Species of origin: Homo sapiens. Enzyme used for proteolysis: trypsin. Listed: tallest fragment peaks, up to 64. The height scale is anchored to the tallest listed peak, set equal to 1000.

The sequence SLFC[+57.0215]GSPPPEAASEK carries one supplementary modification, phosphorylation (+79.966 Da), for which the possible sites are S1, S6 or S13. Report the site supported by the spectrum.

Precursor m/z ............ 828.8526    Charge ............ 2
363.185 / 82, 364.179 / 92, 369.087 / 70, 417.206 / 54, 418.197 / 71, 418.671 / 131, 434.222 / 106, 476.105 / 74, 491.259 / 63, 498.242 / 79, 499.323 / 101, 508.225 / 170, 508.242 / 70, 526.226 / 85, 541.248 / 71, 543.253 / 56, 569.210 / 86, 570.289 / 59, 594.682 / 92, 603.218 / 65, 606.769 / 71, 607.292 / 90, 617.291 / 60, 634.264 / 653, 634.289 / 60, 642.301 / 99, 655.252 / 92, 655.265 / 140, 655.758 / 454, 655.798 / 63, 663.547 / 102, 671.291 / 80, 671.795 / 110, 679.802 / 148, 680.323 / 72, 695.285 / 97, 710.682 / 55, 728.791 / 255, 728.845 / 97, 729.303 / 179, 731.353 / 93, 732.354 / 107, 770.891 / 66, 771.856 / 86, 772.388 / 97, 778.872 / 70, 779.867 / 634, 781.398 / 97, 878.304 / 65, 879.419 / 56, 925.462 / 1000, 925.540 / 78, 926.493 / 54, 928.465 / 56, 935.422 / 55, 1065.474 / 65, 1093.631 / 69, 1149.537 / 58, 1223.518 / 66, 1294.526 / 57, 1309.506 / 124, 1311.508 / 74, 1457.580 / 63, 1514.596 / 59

site: S6 | peptide: SLFC[+57.0215]GS[+79.9663]PPPEAASEK. Evidence: b4 at 508.225, y13++ at 728.791 and y12 at 1309.506. Fits S6. Does not fit S1. S6 fits y4 at 434.222, y7 at 731.353 and y9 at 925.462; the alternative, S13, fails to.

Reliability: confident, 99%
Matched peaks:
363.19	y3
434.22	y4
731.35	y7
925.46	y9
1309.51	y12
655.25	y12++
728.79	y13++
508.23	b4
679.80	y13-H3PO4++
634.26	b6-H3PO4
779.87	precursor-H3PO4++